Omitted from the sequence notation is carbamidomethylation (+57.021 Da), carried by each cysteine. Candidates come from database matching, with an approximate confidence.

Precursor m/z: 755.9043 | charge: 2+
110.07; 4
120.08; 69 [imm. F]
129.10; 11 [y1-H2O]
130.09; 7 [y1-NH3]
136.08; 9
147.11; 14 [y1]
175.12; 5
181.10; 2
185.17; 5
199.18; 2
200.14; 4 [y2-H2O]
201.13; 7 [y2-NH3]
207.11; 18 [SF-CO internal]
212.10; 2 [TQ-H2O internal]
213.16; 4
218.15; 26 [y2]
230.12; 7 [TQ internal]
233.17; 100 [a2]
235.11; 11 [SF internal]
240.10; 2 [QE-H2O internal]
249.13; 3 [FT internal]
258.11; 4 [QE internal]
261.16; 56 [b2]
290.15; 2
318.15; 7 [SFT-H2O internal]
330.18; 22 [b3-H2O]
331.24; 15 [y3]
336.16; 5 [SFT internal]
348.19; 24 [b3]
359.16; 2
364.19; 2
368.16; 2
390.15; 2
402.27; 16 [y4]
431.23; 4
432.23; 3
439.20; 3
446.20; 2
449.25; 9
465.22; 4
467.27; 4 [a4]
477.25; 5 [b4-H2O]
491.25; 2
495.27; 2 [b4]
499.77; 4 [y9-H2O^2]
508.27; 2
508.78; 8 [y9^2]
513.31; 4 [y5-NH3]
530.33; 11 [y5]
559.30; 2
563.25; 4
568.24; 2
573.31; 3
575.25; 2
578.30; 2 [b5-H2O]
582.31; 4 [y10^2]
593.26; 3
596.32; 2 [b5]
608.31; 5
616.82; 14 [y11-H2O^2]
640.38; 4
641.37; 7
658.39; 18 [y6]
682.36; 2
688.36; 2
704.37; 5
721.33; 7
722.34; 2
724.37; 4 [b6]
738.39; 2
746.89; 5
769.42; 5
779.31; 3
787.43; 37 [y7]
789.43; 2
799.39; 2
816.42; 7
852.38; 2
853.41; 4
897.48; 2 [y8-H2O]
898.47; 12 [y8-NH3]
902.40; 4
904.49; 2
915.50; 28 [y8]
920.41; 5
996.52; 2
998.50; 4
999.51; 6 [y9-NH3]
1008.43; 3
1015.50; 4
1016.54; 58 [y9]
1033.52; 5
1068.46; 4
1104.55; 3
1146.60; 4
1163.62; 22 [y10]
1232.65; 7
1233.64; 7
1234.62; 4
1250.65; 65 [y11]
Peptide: FLSFTQEQQALAK
ID confidence: confident, 99%
PTMs: none
Formula: C69H107N17O21
Calculated monoisotopic mass: 1509.7827 Da
Intensity explained: 78%
Bonds covered: 11 of 12
Source protein: Toll-like receptor 2 (TLR2, O60603)
Species: Homo sapiens
Residues the ladder does not order: F1-L2

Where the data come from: The biological material was derived from Homo sapiens. MS/MS fragmentation: HCD.